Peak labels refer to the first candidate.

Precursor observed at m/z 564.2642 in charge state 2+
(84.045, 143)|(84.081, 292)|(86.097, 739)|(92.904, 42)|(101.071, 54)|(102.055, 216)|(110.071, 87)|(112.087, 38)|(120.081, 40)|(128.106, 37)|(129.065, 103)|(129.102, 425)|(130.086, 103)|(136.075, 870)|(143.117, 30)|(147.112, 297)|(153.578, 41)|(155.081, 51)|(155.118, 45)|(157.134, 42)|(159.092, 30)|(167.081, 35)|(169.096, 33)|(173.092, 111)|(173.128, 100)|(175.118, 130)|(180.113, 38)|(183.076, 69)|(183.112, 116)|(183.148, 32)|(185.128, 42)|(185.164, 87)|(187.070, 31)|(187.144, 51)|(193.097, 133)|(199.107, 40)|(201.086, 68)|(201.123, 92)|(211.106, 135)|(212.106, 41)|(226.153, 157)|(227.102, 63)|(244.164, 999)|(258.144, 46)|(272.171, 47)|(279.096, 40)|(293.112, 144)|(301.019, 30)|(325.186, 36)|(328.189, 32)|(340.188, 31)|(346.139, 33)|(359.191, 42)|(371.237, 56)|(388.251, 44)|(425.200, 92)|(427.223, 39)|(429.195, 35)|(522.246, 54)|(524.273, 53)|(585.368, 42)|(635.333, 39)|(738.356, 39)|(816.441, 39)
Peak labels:
84.045: E-H2O immonium
84.081: K-NH3 immonium
86.097: L/I immonium
102.055: a(1)
129.102: y(1)-H2O
130.086: y(1)-NH3
136.075: Y immonium
147.112: y(1)
173.092: a(2)
183.076: b(2)-H2O
201.086: b(2)
226.153: y(2)-H2O
244.164: y(2)
279.096: YD internal
293.112: YE internal
346.139: b(3)-H2O
359.191: y(3)
635.333: y(5)
Ranking:
1) EAYELYDPK (prob. 0.99)
Mods: none | Molecular formula: C52H74N10O18 | Calculated mass: 1126.5183 Da | Intensity explained: 65% | Backbone bonds with an ion: 5 of 8 | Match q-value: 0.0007 | Protein: Alginate export domain-containing protein (NITMOv2_4425, A0A0K2GIM6) | Residues: 59-67 | Order taken from the database: E1-A2, Y3-E4, L5-Y6

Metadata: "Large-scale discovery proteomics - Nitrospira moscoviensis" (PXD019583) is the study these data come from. Sample organism: Nitrospira moscoviensis. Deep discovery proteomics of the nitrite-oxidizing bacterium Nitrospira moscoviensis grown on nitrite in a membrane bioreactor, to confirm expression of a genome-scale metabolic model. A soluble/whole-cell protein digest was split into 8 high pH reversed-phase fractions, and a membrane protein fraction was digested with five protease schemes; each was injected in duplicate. Conditions of this sample: run type: fraction series; strain: M-1; genome: NZ_CP011801.1; material: cells; medium: NOB mineral salts medium with nitrite; setting: membrane bioreactor, steady state; extract: soluble protein fraction, high pH reversed-phase fractionated; fraction: high pH fraction 2. The proteins were cleaved with trypsin. Source instrument: Q Exactive.